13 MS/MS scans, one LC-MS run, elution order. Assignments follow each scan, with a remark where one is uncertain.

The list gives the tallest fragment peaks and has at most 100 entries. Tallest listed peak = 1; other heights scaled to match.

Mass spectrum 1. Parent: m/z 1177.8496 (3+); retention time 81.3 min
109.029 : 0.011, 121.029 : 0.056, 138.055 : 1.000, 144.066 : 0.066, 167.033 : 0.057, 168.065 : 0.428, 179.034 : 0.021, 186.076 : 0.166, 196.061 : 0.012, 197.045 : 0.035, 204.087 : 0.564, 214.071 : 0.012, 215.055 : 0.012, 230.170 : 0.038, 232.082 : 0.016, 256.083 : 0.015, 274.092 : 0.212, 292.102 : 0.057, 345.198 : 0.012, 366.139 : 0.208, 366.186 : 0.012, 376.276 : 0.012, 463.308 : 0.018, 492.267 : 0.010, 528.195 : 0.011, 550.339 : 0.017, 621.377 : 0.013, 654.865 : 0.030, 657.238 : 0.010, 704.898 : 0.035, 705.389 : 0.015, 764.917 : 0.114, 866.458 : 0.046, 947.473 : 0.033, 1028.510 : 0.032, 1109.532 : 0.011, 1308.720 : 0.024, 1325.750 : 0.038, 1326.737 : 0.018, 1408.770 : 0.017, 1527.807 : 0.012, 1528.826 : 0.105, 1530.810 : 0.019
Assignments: 376.28 [y1], 463.31 [y2], 550.34 [y3], 621.38 [y4], 345.20 [b1], 492.27 [b2], 138.06 [HexNAc fragment oxonium], 144.07 [HexNAc fragment oxonium], 168.07 [HexNAc-2H2O oxonium], 186.08 [HexNAc-H2O oxonium], 204.09 [HexNAc oxonium], 274.09 [NeuAc-H2O oxonium], 292.10 [NeuAc oxonium], 366.14 [HexHexNAc oxonium], 528.20 [Hex2HexNAc oxonium], 657.24 [HexHexNAcNeuAc oxonium], 764.92 [Y1++], 866.46 [Y2++], 1028.51 [Y4++], 1109.53 [Y5++], 1325.75 [Y0], 1528.83 [Y1], 230.17 [cleaved tag]
Proposed peptide: (tmt)-DFVN(HexNAc4Hex5NeuAc2)ASSK(tmt) as its M+1 isotope
Match confidence: strong
Other contenders: -
Bonds covered: 6 of 7

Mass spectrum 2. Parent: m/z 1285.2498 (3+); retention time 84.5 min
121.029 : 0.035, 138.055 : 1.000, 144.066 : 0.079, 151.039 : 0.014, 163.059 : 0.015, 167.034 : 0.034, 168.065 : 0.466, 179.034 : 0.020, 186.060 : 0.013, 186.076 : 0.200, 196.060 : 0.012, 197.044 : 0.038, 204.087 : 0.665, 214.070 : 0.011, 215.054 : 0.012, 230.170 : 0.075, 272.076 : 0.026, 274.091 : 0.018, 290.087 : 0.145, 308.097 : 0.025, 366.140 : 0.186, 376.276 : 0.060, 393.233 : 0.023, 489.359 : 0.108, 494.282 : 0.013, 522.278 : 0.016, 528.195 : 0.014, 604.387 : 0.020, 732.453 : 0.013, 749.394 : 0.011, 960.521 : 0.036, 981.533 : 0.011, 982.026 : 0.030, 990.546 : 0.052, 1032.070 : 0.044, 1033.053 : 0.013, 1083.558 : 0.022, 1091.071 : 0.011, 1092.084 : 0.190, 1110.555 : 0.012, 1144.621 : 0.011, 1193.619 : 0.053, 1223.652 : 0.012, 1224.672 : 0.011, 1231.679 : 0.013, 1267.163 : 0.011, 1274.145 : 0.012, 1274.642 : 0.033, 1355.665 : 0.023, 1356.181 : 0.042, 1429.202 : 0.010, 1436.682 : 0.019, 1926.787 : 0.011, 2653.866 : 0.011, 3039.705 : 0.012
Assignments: 376.28 [y1], 489.36 [y2], 604.39 [y3], 732.45 [y4], 960.52 [y6], 1231.68 [y9], 393.23 [b1], 522.28 [b2], 749.39 [b4], 494.28 [a2], 138.06 [HexNAc fragment oxonium], 144.07 [HexNAc fragment oxonium], 168.07 [HexNAc-2H2O oxonium], 186.08 [HexNAc-H2O oxonium], 204.09 [HexNAc oxonium], 290.09 [NeuGc-H2O oxonium], 308.10 [NeuGc oxonium], 366.14 [HexHexNAc oxonium], 528.20 [Hex2HexNAc oxonium], 990.55 [Y0++], 1092.08 [Y1++], 1193.62 [Y2++], 1274.64 [Y3++], 1355.67 [Y4++], 1436.68 [Y5++], 230.17 [cleaved tag]
Proposed peptide: (tmt)-YEN(HexNAc3Hex4NeuGc2)LSAINNQDIK(tmt) as its M+2 isotope
Match confidence: strong
Other contenders: -
Bonds covered: 8 of 12

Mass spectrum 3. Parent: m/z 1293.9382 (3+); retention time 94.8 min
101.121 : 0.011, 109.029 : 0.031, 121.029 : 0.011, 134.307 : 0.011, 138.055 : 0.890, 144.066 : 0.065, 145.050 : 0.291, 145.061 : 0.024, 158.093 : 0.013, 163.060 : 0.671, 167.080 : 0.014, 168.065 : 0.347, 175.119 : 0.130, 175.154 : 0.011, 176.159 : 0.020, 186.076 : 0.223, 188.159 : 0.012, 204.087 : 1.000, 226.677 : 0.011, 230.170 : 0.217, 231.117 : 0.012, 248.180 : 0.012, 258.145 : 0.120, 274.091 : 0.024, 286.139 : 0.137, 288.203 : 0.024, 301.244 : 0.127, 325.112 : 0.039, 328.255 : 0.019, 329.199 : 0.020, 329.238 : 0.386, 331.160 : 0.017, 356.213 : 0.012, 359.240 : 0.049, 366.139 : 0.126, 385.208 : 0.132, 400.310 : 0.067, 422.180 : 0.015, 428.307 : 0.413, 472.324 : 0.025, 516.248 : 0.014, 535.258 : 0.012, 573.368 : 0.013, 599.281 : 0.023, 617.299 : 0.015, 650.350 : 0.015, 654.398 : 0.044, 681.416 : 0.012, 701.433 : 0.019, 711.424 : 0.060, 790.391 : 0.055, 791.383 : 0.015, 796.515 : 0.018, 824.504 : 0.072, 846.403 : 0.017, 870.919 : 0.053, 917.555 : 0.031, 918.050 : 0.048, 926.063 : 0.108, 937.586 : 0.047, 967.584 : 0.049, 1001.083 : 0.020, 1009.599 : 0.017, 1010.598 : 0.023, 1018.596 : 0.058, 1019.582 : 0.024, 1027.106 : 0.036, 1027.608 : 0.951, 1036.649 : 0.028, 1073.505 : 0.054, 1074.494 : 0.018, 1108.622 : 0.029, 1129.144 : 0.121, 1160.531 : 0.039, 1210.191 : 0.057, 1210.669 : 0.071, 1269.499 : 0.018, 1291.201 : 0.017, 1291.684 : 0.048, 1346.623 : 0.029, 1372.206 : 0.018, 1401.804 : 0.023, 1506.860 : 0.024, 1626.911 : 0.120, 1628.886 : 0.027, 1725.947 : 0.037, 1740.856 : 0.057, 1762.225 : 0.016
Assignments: 175.12 [y1], 288.20 [y2], 359.24 [y3], 472.32 [y4], 573.37 [y5], 701.43 [y6], 1027.61 [y9], 329.24 [b1], 428.31 [b2], 654.40 [b4], 711.42 [b5], 824.50 [b6], 937.59 [b7], 1036.65 [b8], 158.09 [y1-NH3], 1009.60 [y9-H2O], 1010.60 [y9-NH3], 301.24 [a1], 400.31 [a2], 796.52 [a6], 138.06 [HexNAc fragment oxonium], 144.07 [HexNAc fragment oxonium], 168.07 [HexNAc-2H2O oxonium], 186.08 [HexNAc-H2O oxonium], 204.09 [HexNAc oxonium], 366.14 [HexHexNAc oxonium], 926.06 [Y0++], 1129.14 [Y2++], 1210.19 [Y3++], 1291.20 [Y4++], 1372.21 [Y5++], 230.17 [cleaved tag]
Proposed peptide: (tmt)-VVPEGILVN(HexNAc2Hex10)QTLAIR as its M+2 isotope
Match confidence: strong
Other contenders: -
Bonds covered: 13 of 14

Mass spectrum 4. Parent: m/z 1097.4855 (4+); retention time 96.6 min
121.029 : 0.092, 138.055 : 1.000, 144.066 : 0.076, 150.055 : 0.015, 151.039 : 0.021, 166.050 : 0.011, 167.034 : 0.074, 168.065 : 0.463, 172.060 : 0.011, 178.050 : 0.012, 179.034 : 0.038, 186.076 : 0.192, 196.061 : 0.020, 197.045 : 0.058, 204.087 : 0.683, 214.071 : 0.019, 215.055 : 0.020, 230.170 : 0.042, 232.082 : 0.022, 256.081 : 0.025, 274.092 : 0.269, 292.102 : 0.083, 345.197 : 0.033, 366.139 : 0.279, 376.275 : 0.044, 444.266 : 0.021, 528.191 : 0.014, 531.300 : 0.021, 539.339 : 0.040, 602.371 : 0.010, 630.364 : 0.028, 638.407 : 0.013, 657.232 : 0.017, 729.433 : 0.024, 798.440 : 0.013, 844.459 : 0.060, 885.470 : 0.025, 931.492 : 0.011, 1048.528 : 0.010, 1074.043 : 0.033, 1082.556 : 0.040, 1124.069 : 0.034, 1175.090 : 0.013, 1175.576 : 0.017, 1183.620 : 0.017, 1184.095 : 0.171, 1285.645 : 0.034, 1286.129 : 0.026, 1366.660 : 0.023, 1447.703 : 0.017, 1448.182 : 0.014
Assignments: 376.28 [y1], 539.34 [y2], 638.41 [y3], 798.44 [y4], 885.47 [y5], 1048.53 [y6], 345.20 [b1], 444.27 [b2], 531.30 [b3], 630.36 [b4], 729.43 [b5], 844.46 [b6], 931.49 [b7], 1366.66 [b11], 602.37 [a4], 138.06 [HexNAc fragment oxonium], 144.07 [HexNAc fragment oxonium], 168.07 [HexNAc-2H2O oxonium], 186.08 [HexNAc-H2O oxonium], 204.09 [HexNAc oxonium], 366.14 [HexHexNAc oxonium], 528.19 [Hex2HexNAc oxonium], 1082.56 [Y0++], 1184.10 [Y1++], 230.17 [cleaved tag]
Proposed peptide: (tmt)-DVSVVDSANYSC(cam)VYK(tmt) plus an N-glycan near 2223 Da; its composition is open
Match confidence: strong
Other contenders: -

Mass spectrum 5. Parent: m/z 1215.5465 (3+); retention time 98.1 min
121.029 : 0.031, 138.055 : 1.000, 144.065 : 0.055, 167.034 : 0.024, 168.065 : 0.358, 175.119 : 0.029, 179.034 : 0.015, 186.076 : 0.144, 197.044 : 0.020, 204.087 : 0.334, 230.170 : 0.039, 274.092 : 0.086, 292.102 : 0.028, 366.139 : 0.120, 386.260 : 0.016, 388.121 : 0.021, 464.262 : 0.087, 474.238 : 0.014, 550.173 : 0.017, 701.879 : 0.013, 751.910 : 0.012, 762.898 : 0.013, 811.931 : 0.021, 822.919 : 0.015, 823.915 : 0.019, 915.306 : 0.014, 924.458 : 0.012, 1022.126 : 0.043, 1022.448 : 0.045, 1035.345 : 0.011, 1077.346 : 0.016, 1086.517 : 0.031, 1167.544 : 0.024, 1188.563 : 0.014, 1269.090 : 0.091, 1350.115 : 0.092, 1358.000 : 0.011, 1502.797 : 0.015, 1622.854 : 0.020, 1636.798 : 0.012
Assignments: -
Proposed peptide: not identified

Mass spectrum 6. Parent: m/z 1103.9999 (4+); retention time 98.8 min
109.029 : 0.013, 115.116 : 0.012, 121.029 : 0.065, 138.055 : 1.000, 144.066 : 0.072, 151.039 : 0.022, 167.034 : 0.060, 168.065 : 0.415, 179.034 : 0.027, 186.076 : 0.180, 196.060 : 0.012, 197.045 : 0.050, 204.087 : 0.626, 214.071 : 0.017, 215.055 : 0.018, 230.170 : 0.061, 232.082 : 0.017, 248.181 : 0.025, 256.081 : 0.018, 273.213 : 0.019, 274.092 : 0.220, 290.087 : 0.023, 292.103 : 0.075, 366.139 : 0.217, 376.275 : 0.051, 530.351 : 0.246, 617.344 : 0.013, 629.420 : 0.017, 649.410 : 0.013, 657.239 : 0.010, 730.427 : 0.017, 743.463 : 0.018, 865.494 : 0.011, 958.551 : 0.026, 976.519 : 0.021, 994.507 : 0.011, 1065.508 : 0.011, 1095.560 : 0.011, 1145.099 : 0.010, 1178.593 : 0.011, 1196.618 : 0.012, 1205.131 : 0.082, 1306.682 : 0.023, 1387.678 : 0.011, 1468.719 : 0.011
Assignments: 376.28 [y1], 530.35 [y3], 629.42 [y4], 743.46 [y5], 958.55 [y8], 138.06 [HexNAc fragment oxonium], 144.07 [HexNAc fragment oxonium], 168.07 [HexNAc-2H2O oxonium], 186.08 [HexNAc-H2O oxonium], 204.09 [HexNAc oxonium], 274.09 [NeuAc-H2O oxonium], 292.10 [NeuAc oxonium], 366.14 [HexHexNAc oxonium], 657.24 [HexHexNAcNeuAc oxonium], 1205.13 [Y1++], 1306.68 [Y2++], 1468.72 [Y4++], 230.17 [cleaved tag]
Proposed peptide: (tmt)-N(HexNAc4Hex5NeuAc2)SSLC(cam)ALC(cam)IGSANVPGK(tmt) as its M+2 isotope
Match confidence: strong
Other contenders: -
Bonds covered: 5 of 16

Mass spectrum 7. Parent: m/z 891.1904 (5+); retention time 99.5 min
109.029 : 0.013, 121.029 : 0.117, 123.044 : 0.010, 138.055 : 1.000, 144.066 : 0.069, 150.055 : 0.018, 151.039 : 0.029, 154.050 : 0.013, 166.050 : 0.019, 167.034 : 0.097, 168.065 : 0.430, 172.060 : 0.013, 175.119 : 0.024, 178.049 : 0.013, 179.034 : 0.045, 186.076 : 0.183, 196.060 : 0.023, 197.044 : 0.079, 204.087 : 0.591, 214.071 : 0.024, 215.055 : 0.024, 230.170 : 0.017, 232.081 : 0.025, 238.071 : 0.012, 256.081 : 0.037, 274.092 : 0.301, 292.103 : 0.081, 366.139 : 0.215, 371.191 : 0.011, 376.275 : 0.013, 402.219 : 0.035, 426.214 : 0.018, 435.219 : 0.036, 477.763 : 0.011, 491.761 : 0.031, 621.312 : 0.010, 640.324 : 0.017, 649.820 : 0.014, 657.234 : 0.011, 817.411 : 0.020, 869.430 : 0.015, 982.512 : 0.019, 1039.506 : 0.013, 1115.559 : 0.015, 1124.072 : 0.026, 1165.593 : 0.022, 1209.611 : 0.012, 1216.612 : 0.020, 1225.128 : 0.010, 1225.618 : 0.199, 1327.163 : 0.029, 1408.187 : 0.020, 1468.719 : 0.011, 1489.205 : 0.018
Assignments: 175.12 [y1], 402.22 [b2], 640.32 [b4], 371.19 [b5++], 869.43 [b6], 435.22 [b6++], 982.51 [b7], 491.76 [b7++], 621.31 [b9++], 649.82 [b10++], 426.21 [b6-H2O++], 138.06 [HexNAc fragment oxonium], 144.07 [HexNAc fragment oxonium], 168.07 [HexNAc-2H2O oxonium], 186.08 [HexNAc-H2O oxonium], 204.09 [HexNAc oxonium], 274.09 [NeuAc-H2O oxonium], 292.10 [NeuAc oxonium], 366.14 [HexHexNAc oxonium], 657.23 [HexHexNAcNeuAc oxonium], 817.41 [Y1+++], 1124.07 [Y0++], 1225.62 [Y1++], 1327.16 [Y2++], 1408.19 [Y3++], 1489.21 [Y4++], 230.17 [cleaved tag]
Proposed peptide: (tmt)-GDTHTQIMQGLGFNLTER with an N-glycan of about 2205 Da, composition not settled
Match confidence: strong
Other contenders: -

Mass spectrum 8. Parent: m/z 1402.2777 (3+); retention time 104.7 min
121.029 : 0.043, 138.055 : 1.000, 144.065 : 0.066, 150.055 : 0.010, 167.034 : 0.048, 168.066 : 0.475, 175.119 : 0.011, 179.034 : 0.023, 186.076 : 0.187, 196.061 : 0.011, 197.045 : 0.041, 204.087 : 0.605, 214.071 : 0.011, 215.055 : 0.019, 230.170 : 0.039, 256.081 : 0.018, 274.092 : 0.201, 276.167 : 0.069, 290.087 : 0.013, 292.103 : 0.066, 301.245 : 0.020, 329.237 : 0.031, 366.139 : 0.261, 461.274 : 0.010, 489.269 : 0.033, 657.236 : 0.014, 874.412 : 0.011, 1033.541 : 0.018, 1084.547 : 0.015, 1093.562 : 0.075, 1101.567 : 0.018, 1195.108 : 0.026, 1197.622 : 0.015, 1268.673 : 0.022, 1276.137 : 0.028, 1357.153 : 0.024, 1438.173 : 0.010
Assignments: 175.12 [y1], 276.17 [y2], 329.24 [b1], 489.27 [b2], 874.41 [b5], 1084.55 [b7], 1197.62 [b8], 1268.67 [b9], 301.25 [a1], 461.27 [a2], 138.06 [HexNAc fragment oxonium], 144.07 [HexNAc fragment oxonium], 168.07 [HexNAc-2H2O oxonium], 186.08 [HexNAc-H2O oxonium], 204.09 [HexNAc oxonium], 274.09 [NeuAc-H2O oxonium], 292.10 [NeuAc oxonium], 366.14 [HexHexNAc oxonium], 657.24 [HexHexNAcNeuAc oxonium], 1093.56 [Y1++], 1195.11 [Y2++], 1276.14 [Y3++], 1357.15 [Y4++], 1438.17 [Y5++], 230.17 [cleaved tag]
Proposed peptide: (tmt)-VC(cam)PQC(cam)PLLAPLNDTR, glycosylated (about 2222 Da of glycan, composition uncertain)
Match confidence: strong
Other contenders: -

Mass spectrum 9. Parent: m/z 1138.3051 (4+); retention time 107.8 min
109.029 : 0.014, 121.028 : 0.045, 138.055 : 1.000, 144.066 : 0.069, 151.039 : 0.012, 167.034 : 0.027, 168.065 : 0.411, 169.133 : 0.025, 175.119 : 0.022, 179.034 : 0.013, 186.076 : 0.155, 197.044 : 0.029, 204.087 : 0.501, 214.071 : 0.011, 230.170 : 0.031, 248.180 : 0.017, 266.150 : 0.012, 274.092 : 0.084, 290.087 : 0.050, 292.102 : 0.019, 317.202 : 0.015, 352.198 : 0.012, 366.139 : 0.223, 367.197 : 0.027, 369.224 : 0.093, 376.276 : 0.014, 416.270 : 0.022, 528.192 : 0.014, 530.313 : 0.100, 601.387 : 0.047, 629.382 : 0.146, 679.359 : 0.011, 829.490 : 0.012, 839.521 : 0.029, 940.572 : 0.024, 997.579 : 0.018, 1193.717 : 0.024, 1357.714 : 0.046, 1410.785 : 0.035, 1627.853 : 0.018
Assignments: -
Proposed peptide: no confident match

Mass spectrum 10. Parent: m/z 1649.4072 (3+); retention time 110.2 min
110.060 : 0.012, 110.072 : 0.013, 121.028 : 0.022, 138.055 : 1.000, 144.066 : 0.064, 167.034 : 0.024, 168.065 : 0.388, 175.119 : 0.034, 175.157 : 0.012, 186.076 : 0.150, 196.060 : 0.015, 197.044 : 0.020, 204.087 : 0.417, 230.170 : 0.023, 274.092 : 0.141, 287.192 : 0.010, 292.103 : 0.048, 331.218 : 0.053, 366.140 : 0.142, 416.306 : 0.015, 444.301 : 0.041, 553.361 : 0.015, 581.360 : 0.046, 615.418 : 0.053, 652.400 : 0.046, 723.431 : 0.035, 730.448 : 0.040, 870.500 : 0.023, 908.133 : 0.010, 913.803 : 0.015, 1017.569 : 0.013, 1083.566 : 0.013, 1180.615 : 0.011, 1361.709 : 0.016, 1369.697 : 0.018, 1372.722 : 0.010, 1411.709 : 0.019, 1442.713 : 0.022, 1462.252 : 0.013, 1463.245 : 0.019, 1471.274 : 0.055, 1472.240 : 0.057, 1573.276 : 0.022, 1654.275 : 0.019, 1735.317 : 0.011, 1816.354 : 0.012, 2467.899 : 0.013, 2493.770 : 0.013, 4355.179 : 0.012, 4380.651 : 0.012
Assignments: 175.12 [y1], 615.42 [y5], 730.45 [y6], 1083.57 [y9], 1411.71 [y12], 331.22 [b1], 444.30 [b2], 581.36 [b3], 652.40 [b4], 723.43 [b5], 870.50 [b6], 1017.57 [b7], 1180.62 [b8], 1442.71 [b10], 416.31 [a2], 553.36 [a3], 138.06 [HexNAc fragment oxonium], 144.07 [HexNAc fragment oxonium], 168.07 [HexNAc-2H2O oxonium], 186.08 [HexNAc-H2O oxonium], 204.09 [HexNAc oxonium], 274.09 [NeuAc-H2O oxonium], 292.10 [NeuAc oxonium], 366.14 [HexHexNAc oxonium], 1369.70 [Y0++], 1471.27 [Y1++], 110.07 [Imm-H], 230.17 [cleaved tag]
Proposed peptide: (tmt)-TIHAAFFYFDVNHTDDTILLR plus an N-glycan near 2206 Da; its composition is open, taking the precursor as the M+2 isotope peak
Match confidence: strong
Other contenders: -

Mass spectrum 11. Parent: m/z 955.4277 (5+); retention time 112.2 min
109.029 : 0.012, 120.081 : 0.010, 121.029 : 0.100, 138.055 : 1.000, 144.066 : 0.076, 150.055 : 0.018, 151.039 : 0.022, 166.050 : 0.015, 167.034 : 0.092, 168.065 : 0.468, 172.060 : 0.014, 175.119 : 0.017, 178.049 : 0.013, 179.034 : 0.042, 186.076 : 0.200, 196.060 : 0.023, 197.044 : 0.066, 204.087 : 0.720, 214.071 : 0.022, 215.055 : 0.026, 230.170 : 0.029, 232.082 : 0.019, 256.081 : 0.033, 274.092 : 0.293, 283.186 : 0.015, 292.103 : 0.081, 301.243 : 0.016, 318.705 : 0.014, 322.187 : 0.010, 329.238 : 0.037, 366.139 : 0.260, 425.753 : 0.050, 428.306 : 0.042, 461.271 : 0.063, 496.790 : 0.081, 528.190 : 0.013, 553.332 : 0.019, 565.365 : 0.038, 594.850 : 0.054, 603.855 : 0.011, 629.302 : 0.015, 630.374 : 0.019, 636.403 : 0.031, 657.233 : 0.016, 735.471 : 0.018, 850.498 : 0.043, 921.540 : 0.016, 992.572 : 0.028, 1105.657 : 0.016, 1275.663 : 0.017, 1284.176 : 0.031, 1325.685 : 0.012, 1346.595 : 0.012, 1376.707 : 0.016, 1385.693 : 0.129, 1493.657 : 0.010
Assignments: -
Proposed peptide: none found

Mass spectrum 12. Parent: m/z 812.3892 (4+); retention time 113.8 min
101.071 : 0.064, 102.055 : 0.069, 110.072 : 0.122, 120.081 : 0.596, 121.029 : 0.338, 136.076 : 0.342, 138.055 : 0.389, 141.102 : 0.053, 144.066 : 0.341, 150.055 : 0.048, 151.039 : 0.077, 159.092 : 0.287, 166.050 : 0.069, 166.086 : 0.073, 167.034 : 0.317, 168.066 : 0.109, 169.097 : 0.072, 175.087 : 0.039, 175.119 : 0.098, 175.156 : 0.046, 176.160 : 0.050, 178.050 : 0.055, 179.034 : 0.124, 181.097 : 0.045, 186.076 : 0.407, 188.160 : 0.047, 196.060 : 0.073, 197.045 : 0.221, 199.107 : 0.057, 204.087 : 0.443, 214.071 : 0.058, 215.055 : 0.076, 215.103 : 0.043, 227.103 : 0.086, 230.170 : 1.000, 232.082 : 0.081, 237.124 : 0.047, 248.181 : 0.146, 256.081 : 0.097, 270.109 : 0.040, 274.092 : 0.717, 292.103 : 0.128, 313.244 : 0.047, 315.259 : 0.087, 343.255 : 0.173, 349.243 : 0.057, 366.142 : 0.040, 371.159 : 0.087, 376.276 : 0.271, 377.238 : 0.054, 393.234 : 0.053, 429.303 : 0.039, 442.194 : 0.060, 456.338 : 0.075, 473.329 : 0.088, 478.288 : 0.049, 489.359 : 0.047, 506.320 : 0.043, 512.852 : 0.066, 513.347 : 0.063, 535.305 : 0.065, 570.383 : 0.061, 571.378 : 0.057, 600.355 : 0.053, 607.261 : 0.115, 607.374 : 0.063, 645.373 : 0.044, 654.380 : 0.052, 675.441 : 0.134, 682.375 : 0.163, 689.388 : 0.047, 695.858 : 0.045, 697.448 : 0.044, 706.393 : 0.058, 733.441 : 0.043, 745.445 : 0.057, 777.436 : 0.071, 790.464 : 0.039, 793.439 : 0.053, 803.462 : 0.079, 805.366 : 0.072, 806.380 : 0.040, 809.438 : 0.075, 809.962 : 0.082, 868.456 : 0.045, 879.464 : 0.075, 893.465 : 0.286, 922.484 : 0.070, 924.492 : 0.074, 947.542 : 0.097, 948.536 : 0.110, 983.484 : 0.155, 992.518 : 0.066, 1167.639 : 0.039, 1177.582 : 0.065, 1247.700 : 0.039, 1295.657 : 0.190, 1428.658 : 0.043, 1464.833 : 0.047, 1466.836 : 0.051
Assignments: 166.09 [y1], 237.12 [y2], 607.26 [y6], 805.37 [y8], 377.24 [b1], 478.29 [b2], 535.31 [b3], 682.38 [b4], 868.46 [b5], 983.48 [b6], 1428.66 [b11], 893.47 [b12++], 992.52 [b14++], 1177.58 [b18++], 349.24 [a1], 654.38 [a4], 138.06 [HexNAc fragment oxonium], 144.07 [HexNAc fragment oxonium], 168.07 [HexNAc-2H2O oxonium], 186.08 [HexNAc-H2O oxonium], 204.09 [HexNAc oxonium], 274.09 [NeuAc-H2O oxonium], 292.10 [NeuAc oxonium], 366.14 [HexHexNAc oxonium], 1295.66 [Y0++], 141.10 [internal PA-CO], 169.10 [internal PA], 181.10 [internal PT-H2O], 199.11 [internal PT], 429.30 [internal AK(tmt)], 442.19 [internal PASDA], 645.37 [internal SEAK(tmt)], 102.06 [Imm-E], 120.08 [Imm-F], 159.09 [Imm-W], 230.17 [cleaved tag]
Proposed peptide: (tmt)-FTGFWDSASEAK(tmt)PTPASDAF plus O-linked sugar of composition HexNAc1Hex1NeuAc1 (+656.228 Da), site not determined
Match confidence: strong
Other contenders: -

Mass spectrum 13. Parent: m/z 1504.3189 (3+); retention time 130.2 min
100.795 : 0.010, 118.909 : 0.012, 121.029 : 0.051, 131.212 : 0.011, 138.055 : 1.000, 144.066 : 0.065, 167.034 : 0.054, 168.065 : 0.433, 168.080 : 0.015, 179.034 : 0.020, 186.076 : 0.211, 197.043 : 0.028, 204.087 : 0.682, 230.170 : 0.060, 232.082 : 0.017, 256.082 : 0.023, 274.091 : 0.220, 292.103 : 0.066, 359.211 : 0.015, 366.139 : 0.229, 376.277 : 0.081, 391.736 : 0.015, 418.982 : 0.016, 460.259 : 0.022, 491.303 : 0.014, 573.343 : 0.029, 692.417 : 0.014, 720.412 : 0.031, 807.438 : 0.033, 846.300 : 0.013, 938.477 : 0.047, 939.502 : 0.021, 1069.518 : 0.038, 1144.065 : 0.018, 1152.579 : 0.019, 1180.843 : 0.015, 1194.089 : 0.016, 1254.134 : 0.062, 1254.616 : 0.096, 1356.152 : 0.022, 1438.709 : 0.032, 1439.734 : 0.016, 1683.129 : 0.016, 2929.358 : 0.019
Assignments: 376.28 [y1], 491.30 [y2], 359.21 [b1], 460.26 [b2], 573.34 [b3], 720.41 [b4], 807.44 [b5], 938.48 [b6], 1069.52 [b7], 692.42 [a4], 138.06 [HexNAc fragment oxonium], 144.07 [HexNAc fragment oxonium], 168.07 [HexNAc-2H2O oxonium], 186.08 [HexNAc-H2O oxonium], 204.09 [HexNAc oxonium], 274.09 [NeuAc-H2O oxonium], 292.10 [NeuAc oxonium], 366.14 [HexHexNAc oxonium], 1152.58 [Y0++], 1254.13 [Y1++], 230.17 [cleaved tag]
Proposed peptide: (tmt)-ETLFSMMPGLN(HexNAc4Hex5NeuAc2)MTMDK(tmt) as its M+2 isotope
Match confidence: strong
Other contenders: -
Bonds covered: 9 of 15

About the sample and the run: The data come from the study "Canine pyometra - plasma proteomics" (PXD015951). This sample is of Canis lupus familiaris origin. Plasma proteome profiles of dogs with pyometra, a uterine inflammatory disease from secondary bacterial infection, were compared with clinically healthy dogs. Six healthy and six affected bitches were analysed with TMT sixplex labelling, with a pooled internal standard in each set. Conditions of this sample: material: blood plasma. The protease here was trypsin. Instrument used: Q Exactive Plus.